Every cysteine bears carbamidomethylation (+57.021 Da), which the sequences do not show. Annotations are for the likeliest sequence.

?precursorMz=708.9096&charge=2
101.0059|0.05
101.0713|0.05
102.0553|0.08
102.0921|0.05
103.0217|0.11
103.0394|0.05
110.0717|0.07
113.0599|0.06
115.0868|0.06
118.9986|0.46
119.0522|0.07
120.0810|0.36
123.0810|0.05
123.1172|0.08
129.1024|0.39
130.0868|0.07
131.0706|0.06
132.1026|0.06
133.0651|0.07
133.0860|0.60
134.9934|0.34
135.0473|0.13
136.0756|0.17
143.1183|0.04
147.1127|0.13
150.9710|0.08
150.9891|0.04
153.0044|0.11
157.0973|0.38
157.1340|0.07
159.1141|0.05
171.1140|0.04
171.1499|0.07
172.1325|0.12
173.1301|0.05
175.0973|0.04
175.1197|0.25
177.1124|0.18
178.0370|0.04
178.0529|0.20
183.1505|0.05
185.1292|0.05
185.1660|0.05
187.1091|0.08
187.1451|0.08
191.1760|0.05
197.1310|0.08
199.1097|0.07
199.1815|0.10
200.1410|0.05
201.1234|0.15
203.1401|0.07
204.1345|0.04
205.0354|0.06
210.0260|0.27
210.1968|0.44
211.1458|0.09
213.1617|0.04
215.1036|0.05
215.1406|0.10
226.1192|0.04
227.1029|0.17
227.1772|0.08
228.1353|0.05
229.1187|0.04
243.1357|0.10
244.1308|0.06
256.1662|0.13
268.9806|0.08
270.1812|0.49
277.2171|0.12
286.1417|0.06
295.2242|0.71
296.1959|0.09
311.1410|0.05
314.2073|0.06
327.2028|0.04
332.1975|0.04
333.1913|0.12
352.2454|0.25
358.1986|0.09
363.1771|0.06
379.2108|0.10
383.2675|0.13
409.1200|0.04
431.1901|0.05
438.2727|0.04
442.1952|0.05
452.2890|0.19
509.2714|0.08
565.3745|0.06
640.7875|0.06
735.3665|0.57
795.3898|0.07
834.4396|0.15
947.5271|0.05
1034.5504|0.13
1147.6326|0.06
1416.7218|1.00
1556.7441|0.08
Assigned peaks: y1 +K (147.1127), y4 +SQF (509.2714), y6 +PE (735.3665), y7 +V (834.4396), y8 +L (947.5271), y9 +S (1034.5504), y10 +I (1147.6326), b1 +(+43.01)-I (157.0973), b2 +I (270.1812), b3 +I (383.2675), y1-NH3 (130.0868), b4-H2O (452.2890), b5-H2O (565.3745), a1 (129.1024), int(IIS-H2O) (296.1959), int(IIS) (314.2073), int(PESQ) (442.1952), Imm-Q (101.0713), Imm-E (102.0553), Imm-F (120.0810)
What it could be:
1. (+43.01)-IIISLVPESQFK (prob. 90%)
Precursor mass error: +1.6 ppm | Explained intensity: 27% | Bond coverage: 8 of 11 | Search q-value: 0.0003 | Protein match: GTP-binding protein YPT10 (YPT10, P38146) | Position in protein: 163-174 | Taxon: Saccharomyces cerevisiae | Neutral mass: 1415.805 Da | Order not fixed by the main ion series: P7-E8, S9-F11

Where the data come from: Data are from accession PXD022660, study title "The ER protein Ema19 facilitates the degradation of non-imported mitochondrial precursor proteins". The study covers Chlamydomonas reinhardtii and Saccharomyces cerevisiae. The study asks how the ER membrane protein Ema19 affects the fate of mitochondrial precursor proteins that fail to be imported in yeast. Conditions of this sample: material: cell lysate; medium: full medium with 2% glucose; extract: GFP-Trap co-immunoprecipitation, on-bead tryptic digest. The digest was prepared with trypsin. Instrument of acquisition: Q Exactive HF. Where isotope peaks gave a fragment's charge, it was converted to its singly charged m/z.